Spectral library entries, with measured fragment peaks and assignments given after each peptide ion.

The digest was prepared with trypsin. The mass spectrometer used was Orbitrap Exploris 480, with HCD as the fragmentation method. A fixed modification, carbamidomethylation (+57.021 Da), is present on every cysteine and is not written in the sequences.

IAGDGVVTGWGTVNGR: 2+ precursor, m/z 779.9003
102.055 28
120.081 14
129.102 53
147.113 17
157.134 21 a2
175.118 13 y1
185.128 19 b2
187.071 15
199.070 16
201.123 26 int(VT)
217.081 47
244.164 22
288.118 40
300.154 15
329.145 15 int(GDGV)
359.156 16
372.188 14 int(GTVN)
387.189 18
400.180 26
485.271 21 a6
513.265 21 b6
542.290 13
603.322 36 y6
614.344 13
635.339 16
771.379 19
789.396 17 y7
846.421 67 y8
901.469 13
902.494 17
943.513 17
947.468 100 y9
1000.528 14
1046.536 96 y10
1083.571 33
1101.573 36
1200.659 13
1202.628 18 y12
1374.669 16 y14
1446.682 16
Posterior probability: 0.99

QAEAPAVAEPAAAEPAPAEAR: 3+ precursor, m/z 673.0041
102.055 12 immonium E
141.102 9 int(AP-CO)
169.097 22 int(AP)
175.119 5 y1
201.087 12 int(AE)
240.134 21 int(APA)
246.156 6 y2
272.152 6
311.171 8 int(PAAA)
312.119 4 b3-NH3
327.204 5
347.191 9
356.192 9 y7^2
369.176 4 int(AEAP)
369.692 5
400.182 7 b4
440.214 15 int(PAAAE)
468.244 9 int(PAVAE)
482.742 5 y10-H2O^2
539.283 4
543.288 14 y5
568.272 6 b6
575.795 8 y12^2
614.325 4 y6
650.317 4 b7-NH3
656.362 7
667.341 16 b7
676.349 5
711.378 100 y7
738.377 11 b8
789.439 8
840.420 17 y8
849.412 6 b9-H2O
850.403 5
867.420 27 b9
911.457 20 y9
945.524 7
982.494 12 y10
1053.530 5 y11
1150.586 15 y12
Posterior probability: 0.99

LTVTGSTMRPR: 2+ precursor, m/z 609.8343
120.081 56
129.102 34
133.043 18
147.113 12
157.133 29
175.119 18 y1
185.128 26
187.144 11 a2
215.139 19 b2
249.123 41
272.171 12 y2
277.118 22
300.154 13
397.255 14
494.310 35
502.769 11 y9^2
518.270 14
539.293 100
553.294 13 y10^2
553.788 23
560.281 17
582.334 13
587.820 11
600.829 20 precursor-H2O^2
718.409 18
780.358 21
781.366 34
787.385 11 y7-NH3
804.413 12 y7
819.456 27
829.385 12
888.437 18 y8-NH3
905.455 27 y8
920.499 19
940.393 19
941.396 62
1004.523 10 y9
1018.490 14
1035.528 42
1106.568 15
Posterior probability: 0.99

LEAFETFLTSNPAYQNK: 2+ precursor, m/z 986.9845
120.081 24 immonium F
147.113 12 y1
175.119 11
205.064 10
215.139 17 a2
243.132 51 b2
261.156 25 y2
277.117 14 int(FE)
314.170 65 b3
333.157 9
348.155 16 int(EAF)
372.186 10 y3-NH3
389.214 23 y3
433.245 14 a4
461.235 14 b4
544.277 17
552.275 27 y4
623.316 10 y5
673.324 12 b6-H2O
691.338 23 b6
720.365 100 y6
762.366 11
820.386 12 b7-H2O
834.413 29 y7
838.404 15 b7
903.440 10 y8-H2O
904.435 11
905.448 12
921.440 58 y8
923.528 57
969.490 14
1017.522 10
1022.482 97 y9
1135.566 71 y10
1236.607 11
1279.664 10
1282.645 61 y11
1383.684 47 y12
1512.733 26 y13
1513.758 18
Posterior probability: 0.99